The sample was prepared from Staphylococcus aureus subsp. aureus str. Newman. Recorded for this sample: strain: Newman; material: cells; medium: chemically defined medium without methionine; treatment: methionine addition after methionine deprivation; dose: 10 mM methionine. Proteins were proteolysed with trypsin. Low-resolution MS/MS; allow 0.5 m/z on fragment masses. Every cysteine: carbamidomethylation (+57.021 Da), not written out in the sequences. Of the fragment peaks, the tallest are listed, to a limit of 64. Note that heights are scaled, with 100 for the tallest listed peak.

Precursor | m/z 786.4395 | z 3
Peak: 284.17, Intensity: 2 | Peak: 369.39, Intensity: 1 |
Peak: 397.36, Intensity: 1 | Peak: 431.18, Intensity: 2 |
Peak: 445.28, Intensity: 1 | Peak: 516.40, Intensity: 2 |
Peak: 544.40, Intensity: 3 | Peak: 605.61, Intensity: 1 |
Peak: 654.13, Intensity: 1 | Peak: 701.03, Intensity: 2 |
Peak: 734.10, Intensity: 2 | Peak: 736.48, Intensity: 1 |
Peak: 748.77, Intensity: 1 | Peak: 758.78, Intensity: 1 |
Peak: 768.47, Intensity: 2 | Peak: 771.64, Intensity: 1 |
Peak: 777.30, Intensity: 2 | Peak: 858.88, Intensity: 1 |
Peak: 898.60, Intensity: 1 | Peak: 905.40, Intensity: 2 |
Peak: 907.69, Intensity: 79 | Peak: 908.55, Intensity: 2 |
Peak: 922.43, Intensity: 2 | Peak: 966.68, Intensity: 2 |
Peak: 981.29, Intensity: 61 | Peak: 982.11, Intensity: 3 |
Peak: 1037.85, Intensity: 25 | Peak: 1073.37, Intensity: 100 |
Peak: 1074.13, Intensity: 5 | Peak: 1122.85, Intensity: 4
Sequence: IVALFPEAVEGQENQLLNTK(+8.01)K(+8.01) (0.90)
PTMs: a heavy SILAC label on K20 and a heavy SILAC label on K21
Molecular formula: C93[13C]12H173N23[15N]4O33
Calculated mass: 2356.2973 Da
Precursor error: -0.3 ppm
Share of listed intensity explained: 88%
Backbone bonds with an ion: 6 of 20
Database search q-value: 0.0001
Measured neutral mass: 2356.297 Da
Order not fixed by the main ion series: P6-N14, Q15-K21
Peak assignments: 284.17 is b_3, 431.18 is y_7^2, 516.40 is a_5, 544.40 is b_5, 907.69 is y_16^2, 981.29 is y_17^2, 1037.85 is y_18^2, 1073.37 is y_19^2, 1122.85 is y_20^2